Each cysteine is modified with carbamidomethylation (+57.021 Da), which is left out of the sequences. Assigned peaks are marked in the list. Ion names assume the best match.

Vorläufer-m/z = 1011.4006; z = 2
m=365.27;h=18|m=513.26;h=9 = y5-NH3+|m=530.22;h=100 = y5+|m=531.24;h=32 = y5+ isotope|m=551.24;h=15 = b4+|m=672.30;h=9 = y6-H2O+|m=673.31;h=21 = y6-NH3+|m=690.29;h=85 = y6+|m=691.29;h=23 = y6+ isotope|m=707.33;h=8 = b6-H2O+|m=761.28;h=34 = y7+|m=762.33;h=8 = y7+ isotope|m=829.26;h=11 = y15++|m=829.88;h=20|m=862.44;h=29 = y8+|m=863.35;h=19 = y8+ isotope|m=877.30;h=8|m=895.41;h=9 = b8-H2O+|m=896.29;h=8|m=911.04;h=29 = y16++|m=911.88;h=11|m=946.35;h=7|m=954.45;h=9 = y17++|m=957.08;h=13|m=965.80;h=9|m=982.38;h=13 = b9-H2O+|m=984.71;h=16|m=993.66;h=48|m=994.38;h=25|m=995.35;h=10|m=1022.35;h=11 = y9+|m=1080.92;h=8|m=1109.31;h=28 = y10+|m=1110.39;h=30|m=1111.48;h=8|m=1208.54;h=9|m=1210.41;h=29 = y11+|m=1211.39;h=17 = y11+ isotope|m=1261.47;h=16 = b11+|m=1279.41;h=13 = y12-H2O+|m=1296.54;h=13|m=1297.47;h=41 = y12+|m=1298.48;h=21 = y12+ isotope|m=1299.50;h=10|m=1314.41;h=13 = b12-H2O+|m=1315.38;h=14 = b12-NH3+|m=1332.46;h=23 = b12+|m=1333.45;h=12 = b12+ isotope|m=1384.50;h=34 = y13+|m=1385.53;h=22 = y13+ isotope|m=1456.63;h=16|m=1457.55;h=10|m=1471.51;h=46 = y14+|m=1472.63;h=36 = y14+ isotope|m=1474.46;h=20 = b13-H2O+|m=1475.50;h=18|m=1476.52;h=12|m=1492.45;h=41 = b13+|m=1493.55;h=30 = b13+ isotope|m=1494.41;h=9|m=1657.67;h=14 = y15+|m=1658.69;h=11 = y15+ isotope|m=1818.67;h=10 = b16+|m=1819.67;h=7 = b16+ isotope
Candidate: NSYWSSSTSCTACPNDGK (0.99)
PTMs: only the fixed ones
Formula: C81H120N24O33S2
Theoretical neutral mass: 2020.7891 Da
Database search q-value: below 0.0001
Observed mass: 2020.787 Da
Order not shown by the fragments: P14-D16, G17-K18

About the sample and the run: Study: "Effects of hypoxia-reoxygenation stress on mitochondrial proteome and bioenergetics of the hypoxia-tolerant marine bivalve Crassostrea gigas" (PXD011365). Organism(s): Magallana gigas. The digest was prepared with trypsin. Low-resolution MS/MS; allow 0.5 m/z on fragment masses.